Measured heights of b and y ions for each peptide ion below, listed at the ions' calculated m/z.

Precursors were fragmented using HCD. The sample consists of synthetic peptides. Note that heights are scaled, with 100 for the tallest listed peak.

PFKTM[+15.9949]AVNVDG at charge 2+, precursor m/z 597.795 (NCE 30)
- m/z 191.066 (I 47) <y2>
- m/z 245.128 (I 19) <b2>
- m/z 290.135 (I 18) <y3>
- m/z 346.675 (I 8) <b6^2>
- m/z 373.223 (I 15) <b3>
- m/z 396.210 (I 26) <b7^2>
- m/z 404.178 (I 14) <y4>
- m/z 453.231 (I 100) <b8^2>
- m/z 474.271 (I 8) <b4>
- m/z 502.765 (I 56) <b9^2>
- m/z 560.279 (I 70) <b10^2>
- m/z 621.307 (I 10) <b5>
- m/z 692.344 (I 23) <b6>
- m/z 791.412 (I 56) <b7>
- m/z 905.455 (I 68) <b8>
- m/z 950.461 (I 13) <y9>
- m/z 1004.523 (I 16) <b9>
- m/z 1097.530 (I 8) <y10>

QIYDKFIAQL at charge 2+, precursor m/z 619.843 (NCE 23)
- m/z 132.102 (I 18) <y1>
- m/z 242.150 (I 57) <b2>
- m/z 260.160 (I 36) <y2>
- m/z 331.198 (I 28) <y3>
- m/z 405.213 (I 3) <b3>
- m/z 444.282 (I 4) <y4>
- m/z 490.266 (I 7) <b8^2>
- m/z 499.271 (I 7) <y8^2>
- m/z 520.240 (I 3) <b4>
- m/z 554.295 (I 32) <b9^2>
- m/z 591.350 (I 5) <y5>
- m/z 648.335 (I 2) <b5>
- m/z 719.445 (I 9) <y6>
- m/z 795.404 (I 4) <b6>
- m/z 834.472 (I 18) <y7>
- m/z 908.488 (I 23) <b7>
- m/z 979.525 (I 32) <b8>
- m/z 997.535 (I 100) <y8>
- m/z 1107.583 (I 5) <b9>
- m/z 1110.619 (I 3) <y9>

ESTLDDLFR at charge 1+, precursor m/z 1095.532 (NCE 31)
- m/z 175.119 (I 49) <y1>
- m/z 318.130 (I 6) <b3>
- m/z 322.187 (I 12) <y2>
- m/z 435.271 (I 100) <y3>
- m/z 550.298 (I 99) <y4>
- m/z 661.268 (I 8) <b6>
- m/z 665.325 (I 6) <y5>
- m/z 879.457 (I 8) <y7>
- m/z 966.489 (I 20) <y8>

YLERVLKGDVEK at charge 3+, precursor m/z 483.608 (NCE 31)
- m/z 147.113 (I 25) <y1>
- m/z 276.155 (I 9) <y2>
- m/z 277.155 (I 14) <b2>
- m/z 281.653 (I 5) <b4^2>
- m/z 331.187 (I 5) <b5^2>
- m/z 338.187 (I 5) <y6^2>
- m/z 375.224 (I 14) <y3>
- m/z 394.729 (I 6) <y7^2>
- m/z 480.287 (I 3) <b8^2>
- m/z 522.314 (I 15) <y9^2>
- m/z 537.801 (I 19) <b9^2>
- m/z 547.272 (I 33) <y5>
- m/z 562.298 (I 7) <b4>
- m/z 586.835 (I 91) <y10^2>
- m/z 587.335 (I 62) <b10^2>
- m/z 643.377 (I 100) <y11^2>
- m/z 651.856 (I 8) <b11^2>
- m/z 661.367 (I 30) <b5>
- m/z 675.367 (I 19) <y6>
- m/z 774.451 (I 25) <b6>
- m/z 788.451 (I 5) <y7>
- m/z 902.546 (I 2) <b7>

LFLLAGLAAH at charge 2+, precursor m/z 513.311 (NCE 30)
- m/z 156.077 (I 30) <y1>
- m/z 227.114 (I 21) <y2>
- m/z 261.160 (I 100) <b2>
- m/z 298.151 (I 16) <y3>
- m/z 326.692 (I 2) <y7^2>
- m/z 374.244 (I 40) <b3>
- m/z 383.235 (I 3) <y8^2>
- m/z 411.235 (I 5) <y4>
- m/z 456.769 (I 2) <y9^2>
- m/z 468.257 (I 38) <y5>
- m/z 487.328 (I 2) <b4>
- m/z 539.294 (I 64) <y6>
- m/z 652.378 (I 48) <y7>
- m/z 765.462 (I 51) <y8>
- m/z 912.530 (I 8) <y9>

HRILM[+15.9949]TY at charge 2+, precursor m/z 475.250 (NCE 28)
- m/z 182.081 (I 36) <y1>
- m/z 260.671 (I 13) <b4^2>
- m/z 283.129 (I 43) <y2>
- m/z 294.167 (I 25) <b2>
- m/z 334.189 (I 100) <b5^2>
- m/z 384.713 (I 46) <b6^2>
- m/z 407.251 (I 9) <b3>
- m/z 430.164 (I 7) <y3>
- m/z 520.335 (I 39) <b4>
- m/z 667.371 (I 54) <b5>
- m/z 768.419 (I 18) <b6>
- m/z 812.433 (I 12) <y6>

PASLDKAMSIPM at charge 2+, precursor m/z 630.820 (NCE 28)
- m/z 150.058 (I 2) <y1>
- m/z 169.097 (I 5) <b2>
- m/z 247.111 (I 100) <y2>
- m/z 256.129 (I 2) <b3>
- m/z 360.195 (I 1) <y3>
- m/z 484.240 (I 3) <b5>
- m/z 507.768 (I 1) <b10^2>
- m/z 612.335 (I 2) <b6>
- m/z 683.372 (I 2) <b7>
- m/z 814.413 (I 3) <b8>
- m/z 901.445 (I 4) <b9>
- m/z 1014.529 (I 26) <b10>

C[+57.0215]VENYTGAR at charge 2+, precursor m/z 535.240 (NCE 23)
- m/z 175.119 (I 3) <y1>
- m/z 246.156 (I 1) <y2>
- m/z 260.106 (I 45) <b2>
- m/z 303.178 (I 11) <y3>
- m/z 389.149 (I 15) <b3>
- m/z 404.225 (I 21) <y4>
- m/z 455.225 (I 1) <y8^2>
- m/z 503.192 (I 5) <b4>
- m/z 567.289 (I 15) <y5>
- m/z 666.255 (I 6) <b5>
- m/z 681.331 (I 28) <y6>
- m/z 767.303 (I 2) <b6>
- m/z 810.374 (I 100) <y7>
- m/z 909.442 (I 4) <y8>

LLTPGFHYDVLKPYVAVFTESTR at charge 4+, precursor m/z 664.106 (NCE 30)
- m/z 175.119 (I 14) <y1>
- m/z 227.175 (I 95) <b2>
- m/z 297.148 (I 4) <y5^2>
- m/z 328.223 (I 21) <b3>
- m/z 363.199 (I 21) <y3>
- m/z 370.682 (I 10) <y6^2>
- m/z 492.241 (I 32) <y4>
- m/z 572.295 (I 4) <b10^2>
- m/z 593.289 (I 79) <y5>
- m/z 635.327 (I 35) <y11^2>
- m/z 675.686 (I 3) <y17^3>
- m/z 699.375 (I 17) <y12^2>
- m/z 740.357 (I 100) <y6>
- m/z 743.716 (I 8) <y19^3>
- m/z 766.425 (I 7) <b7>
- m/z 776.067 (I 60) <y20^3>
- m/z 805.451 (I 5) <y14^2>
- m/z 809.750 (I 79) <y21^3>
- m/z 839.426 (I 47) <y7>
- m/z 847.444 (I 10) <y22^3>
- m/z 862.965 (I 7) <y15^2>
- m/z 872.477 (I 8) <b15^2>
- m/z 907.996 (I 5) <b16^2>
- m/z 910.463 (I 56) <y8>
- m/z 944.496 (I 12) <y16^2>
- m/z 1009.531 (I 23) <y9>
- m/z 1115.071 (I 4) <y19^2>
- m/z 1163.597 (I 5) <y20^2>
- m/z 1172.595 (I 8) <y10>
- m/z 1256.667 (I 4) <b11>
- m/z 1269.647 (I 39) <y11>
- m/z 1270.663 (I 28) <y22^2>

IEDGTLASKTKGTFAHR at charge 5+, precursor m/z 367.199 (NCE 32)
- m/z 156.593 (I 15) <y2^2>
- m/z 175.119 (I 84) <y1>
- m/z 192.111 (I 10) <y3^2>
- m/z 243.134 (I 31) <b2>
- m/z 265.645 (I 14) <y4^2>
- m/z 312.178 (I 58) <y2>
- m/z 316.169 (I 7) <y5^2>
- m/z 344.680 (I 11) <y6^2>
- m/z 349.202 (I 8) <y9^3>
- m/z 358.161 (I 14) <b3>
- m/z 378.212 (I 58) <y10^3>
- m/z 382.212 (I 1) <b11^3>
- m/z 383.215 (I 100) <y3>
- m/z 401.891 (I 59) <y11^3>
- m/z 408.727 (I 24) <y7^2>
- m/z 415.182 (I 7) <b4>
- m/z 439.586 (I 11) <y12^3>
- m/z 459.251 (I 43) <y8^2>
- m/z 473.269 (I 2) <y13^3>
- m/z 492.276 (I 3) <y14^3>
- m/z 516.230 (I 8) <b5>
- m/z 523.299 (I 36) <y9^2>
- m/z 530.283 (I 51) <y4>
- m/z 566.815 (I 52) <y10^2>
- m/z 602.333 (I 37) <y11^2>
- m/z 631.331 (I 19) <y5>
- m/z 658.875 (I 6) <y12^2>
- m/z 688.353 (I 91) <y6>
- m/z 816.448 (I 23) <y7>
- m/z 917.495 (I 27) <y8>

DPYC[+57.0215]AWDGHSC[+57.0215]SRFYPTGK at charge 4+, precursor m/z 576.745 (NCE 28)
- m/z 147.113 (I 13) <y1>
- m/z 204.134 (I 6) <y2>
- m/z 213.087 (I 25) <b2>
- m/z 319.171 (I 10) <y8^3>
- m/z 376.150 (I 13) <b3>
- m/z 402.235 (I 6) <y4>
- m/z 447.212 (I 4) <y11^3>
- m/z 466.219 (I 31) <y12^3>
- m/z 504.561 (I 13) <y13^3>
- m/z 536.181 (I 4) <b4>
- m/z 558.269 (I 12) <y9^2>
- m/z 565.298 (I 12) <y5>
- m/z 566.588 (I 23) <y14^3>
- m/z 590.267 (I 58) <y15^3>
- m/z 601.785 (I 27) <y10^2>
- m/z 643.610 (I 100) <y16^3>
- m/z 670.314 (I 17) <y11^2>
- m/z 697.965 (I 35) <y17^3>
- m/z 698.825 (I 23) <y12^2>
- m/z 730.316 (I 4) <y18^3>
- m/z 756.338 (I 46) <y13^2>
- m/z 849.378 (I 52) <y14^2>
- m/z 884.897 (I 40) <y15^2>
- m/z 964.912 (I 6) <y16^2>

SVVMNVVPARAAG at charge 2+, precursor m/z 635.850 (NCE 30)
- m/z 147.076 (I 2) <y2>
- m/z 187.108 (I 41) <b2>
- m/z 286.176 (I 40) <b3>
- m/z 374.215 (I 2) <y4>
- m/z 417.217 (I 5) <b4>
- m/z 493.266 (I 1) <y10^2>
- m/z 531.260 (I 6) <b5>
- m/z 542.305 (I 100) <y6>
- m/z 630.328 (I 12) <b6>
- m/z 641.373 (I 80) <y7>
- m/z 740.441 (I 26) <y8>
- m/z 854.484 (I 50) <y9>
- m/z 985.525 (I 33) <y10>
- m/z 1084.593 (I 10) <y11>